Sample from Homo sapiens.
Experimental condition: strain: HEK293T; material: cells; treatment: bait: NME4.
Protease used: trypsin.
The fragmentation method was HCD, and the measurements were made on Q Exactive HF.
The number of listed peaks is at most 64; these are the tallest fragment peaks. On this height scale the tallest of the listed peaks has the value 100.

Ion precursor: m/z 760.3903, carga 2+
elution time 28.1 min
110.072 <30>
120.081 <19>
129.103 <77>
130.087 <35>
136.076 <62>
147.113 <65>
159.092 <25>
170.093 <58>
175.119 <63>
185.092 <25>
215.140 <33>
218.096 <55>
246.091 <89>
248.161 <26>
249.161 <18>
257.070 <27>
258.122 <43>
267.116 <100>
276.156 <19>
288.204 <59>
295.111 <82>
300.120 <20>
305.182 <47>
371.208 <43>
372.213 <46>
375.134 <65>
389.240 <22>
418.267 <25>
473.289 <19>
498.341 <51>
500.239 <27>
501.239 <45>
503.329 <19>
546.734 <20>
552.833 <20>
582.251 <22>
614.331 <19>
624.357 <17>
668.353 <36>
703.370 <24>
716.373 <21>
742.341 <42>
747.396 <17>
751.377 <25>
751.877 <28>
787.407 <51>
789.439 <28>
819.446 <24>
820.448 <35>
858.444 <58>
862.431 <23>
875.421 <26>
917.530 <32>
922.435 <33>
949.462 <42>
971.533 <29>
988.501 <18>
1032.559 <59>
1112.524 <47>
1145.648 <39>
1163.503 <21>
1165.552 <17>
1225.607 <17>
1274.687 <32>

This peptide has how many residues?
Residues: 13.

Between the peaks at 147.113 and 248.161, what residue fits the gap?
The spacing of 101.048 matches threonine (T), whose residue mass is 101.048.

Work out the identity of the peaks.
147.11 (y1 +K), 248.16 (y2 +T), 305.18 (y3 +G), 418.27 (y4 +L), 789.44 (y7 +EEL), 917.53 (y8 +K), 1032.56 (y9 +N(deam)), 1145.65 (y10 +I), 1274.69 (y11 +E), 703.37 (y12++ +M), 246.09 (b2 +NM), 375.13 (b3 +E), 129.10 (y1-H2O), 130.09 (y1-NH3), 218.10 (a2), 751.38 (p-H2O++), 751.88 (p-NH3++)

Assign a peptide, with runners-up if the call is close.
* NMEIN(deam)KEELLGTK, very high

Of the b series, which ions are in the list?
b2 and b3.

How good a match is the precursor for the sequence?
The error is +4.0 ppm, given a calculated m/z of 760.3873.

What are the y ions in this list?
y1, y2, y3, y4, y7, y8, y9, y10, y11 and y12.

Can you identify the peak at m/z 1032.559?
m/z 1032.559 corresponds to y9, i.e. the last 9 residues (NKEELLGTK), charge 1+.